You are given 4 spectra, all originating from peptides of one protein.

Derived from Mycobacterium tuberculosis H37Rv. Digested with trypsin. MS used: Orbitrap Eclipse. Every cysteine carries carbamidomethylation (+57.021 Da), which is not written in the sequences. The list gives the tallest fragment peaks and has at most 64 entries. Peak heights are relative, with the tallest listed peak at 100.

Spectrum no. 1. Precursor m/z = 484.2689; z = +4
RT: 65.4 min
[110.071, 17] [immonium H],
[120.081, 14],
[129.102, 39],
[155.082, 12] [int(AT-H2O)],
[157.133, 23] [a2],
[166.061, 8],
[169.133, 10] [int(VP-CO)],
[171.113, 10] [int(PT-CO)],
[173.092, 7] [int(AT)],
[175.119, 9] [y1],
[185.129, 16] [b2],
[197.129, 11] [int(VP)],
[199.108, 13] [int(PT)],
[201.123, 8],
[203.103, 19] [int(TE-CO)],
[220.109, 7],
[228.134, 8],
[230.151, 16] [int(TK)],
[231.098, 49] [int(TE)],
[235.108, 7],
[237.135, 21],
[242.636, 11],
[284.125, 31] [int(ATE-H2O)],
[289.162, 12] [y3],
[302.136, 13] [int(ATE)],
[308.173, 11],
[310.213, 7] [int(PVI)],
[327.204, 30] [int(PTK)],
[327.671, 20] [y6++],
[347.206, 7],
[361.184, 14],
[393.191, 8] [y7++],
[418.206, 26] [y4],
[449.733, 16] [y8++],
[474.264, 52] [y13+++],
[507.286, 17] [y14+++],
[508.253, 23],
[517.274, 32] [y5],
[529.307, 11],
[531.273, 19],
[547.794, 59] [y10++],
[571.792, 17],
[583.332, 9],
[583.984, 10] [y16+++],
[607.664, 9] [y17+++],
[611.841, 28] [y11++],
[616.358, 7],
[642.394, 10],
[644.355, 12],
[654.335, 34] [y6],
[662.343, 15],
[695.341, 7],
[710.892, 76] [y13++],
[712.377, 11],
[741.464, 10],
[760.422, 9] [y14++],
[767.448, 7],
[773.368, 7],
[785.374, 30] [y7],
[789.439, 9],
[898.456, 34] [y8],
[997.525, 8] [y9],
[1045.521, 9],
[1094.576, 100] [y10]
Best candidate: IATEVPTKPVIMHVEGGR
Reliability: firm
Probably mixed in: VHAPFWEVHATR, charge 3, m/z 483.92; its peaks: 237.14: b2, 308.17: b3, 347.21: y3, 583.33: y5, 712.38: y6, 1045.52: y8

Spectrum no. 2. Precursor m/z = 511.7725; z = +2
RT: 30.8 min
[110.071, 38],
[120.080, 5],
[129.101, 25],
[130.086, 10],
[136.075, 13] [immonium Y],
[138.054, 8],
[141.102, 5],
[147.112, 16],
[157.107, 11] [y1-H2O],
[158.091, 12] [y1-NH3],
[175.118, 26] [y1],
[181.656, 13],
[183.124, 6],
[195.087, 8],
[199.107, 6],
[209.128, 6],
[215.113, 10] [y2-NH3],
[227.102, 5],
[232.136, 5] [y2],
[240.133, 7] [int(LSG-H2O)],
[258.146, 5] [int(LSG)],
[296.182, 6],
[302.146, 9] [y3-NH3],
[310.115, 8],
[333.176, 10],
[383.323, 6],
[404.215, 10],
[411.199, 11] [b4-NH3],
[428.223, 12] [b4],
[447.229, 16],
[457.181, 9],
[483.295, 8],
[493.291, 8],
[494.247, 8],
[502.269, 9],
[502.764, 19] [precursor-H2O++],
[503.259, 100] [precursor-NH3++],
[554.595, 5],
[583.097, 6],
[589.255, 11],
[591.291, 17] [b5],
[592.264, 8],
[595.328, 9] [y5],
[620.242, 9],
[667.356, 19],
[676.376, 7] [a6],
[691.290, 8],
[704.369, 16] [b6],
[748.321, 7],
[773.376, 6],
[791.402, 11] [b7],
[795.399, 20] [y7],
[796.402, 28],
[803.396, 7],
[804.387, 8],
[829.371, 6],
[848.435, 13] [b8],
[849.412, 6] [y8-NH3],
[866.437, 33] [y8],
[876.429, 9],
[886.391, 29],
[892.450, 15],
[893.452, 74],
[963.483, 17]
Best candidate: RAAEYLSGR
Reliability: firm

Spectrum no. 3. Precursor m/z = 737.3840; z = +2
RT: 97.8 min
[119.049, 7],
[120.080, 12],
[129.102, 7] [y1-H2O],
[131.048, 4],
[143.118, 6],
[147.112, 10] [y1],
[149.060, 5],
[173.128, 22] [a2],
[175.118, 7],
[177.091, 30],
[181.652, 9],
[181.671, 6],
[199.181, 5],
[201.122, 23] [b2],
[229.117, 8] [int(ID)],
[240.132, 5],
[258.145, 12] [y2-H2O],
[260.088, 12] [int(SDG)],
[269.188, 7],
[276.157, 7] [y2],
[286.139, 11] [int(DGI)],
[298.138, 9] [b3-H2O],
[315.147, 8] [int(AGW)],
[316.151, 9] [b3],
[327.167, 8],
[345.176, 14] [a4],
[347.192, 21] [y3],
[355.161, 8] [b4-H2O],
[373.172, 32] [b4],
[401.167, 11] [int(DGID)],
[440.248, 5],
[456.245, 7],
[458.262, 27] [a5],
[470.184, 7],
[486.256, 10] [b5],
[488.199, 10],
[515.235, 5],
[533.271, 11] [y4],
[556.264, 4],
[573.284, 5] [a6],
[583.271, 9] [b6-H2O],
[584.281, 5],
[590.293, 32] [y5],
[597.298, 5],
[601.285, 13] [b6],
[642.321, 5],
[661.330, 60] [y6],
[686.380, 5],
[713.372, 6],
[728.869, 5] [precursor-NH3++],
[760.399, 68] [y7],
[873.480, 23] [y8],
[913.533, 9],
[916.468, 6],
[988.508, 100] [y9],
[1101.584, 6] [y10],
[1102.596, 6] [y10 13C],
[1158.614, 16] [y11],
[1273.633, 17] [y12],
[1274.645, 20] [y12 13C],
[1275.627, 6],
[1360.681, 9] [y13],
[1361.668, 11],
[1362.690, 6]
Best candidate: LSDGIDIVAGWAEK
Reliability: firm

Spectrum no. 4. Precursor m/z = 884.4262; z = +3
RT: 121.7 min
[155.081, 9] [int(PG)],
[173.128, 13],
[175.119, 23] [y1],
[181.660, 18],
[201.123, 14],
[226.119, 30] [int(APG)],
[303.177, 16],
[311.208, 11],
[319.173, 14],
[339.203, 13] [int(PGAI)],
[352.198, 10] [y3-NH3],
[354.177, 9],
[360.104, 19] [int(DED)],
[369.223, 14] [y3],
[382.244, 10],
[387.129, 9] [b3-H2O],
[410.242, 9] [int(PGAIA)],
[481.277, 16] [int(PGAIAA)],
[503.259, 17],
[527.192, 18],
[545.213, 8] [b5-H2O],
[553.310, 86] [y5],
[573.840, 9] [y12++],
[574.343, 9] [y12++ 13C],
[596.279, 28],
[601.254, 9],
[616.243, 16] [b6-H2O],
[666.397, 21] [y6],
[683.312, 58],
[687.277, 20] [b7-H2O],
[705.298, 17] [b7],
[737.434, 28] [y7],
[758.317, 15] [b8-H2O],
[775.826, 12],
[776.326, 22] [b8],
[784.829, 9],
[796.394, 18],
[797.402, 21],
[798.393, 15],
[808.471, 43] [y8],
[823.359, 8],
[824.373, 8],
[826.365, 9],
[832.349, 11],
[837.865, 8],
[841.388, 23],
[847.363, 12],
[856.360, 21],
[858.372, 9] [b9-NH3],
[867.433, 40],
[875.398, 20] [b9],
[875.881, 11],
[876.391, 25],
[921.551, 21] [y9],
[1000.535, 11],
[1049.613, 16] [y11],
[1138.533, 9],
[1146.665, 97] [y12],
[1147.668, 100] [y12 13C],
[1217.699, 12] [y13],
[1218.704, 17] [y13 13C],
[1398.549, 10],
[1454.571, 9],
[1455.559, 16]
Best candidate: EQM(ox)SAAAAVDEDAEAPGAIAALPSPPR
Reliability: firm

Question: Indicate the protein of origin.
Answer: Probable fatty acid synthase Fas (Fatty acid synthetase) (fas, P95029).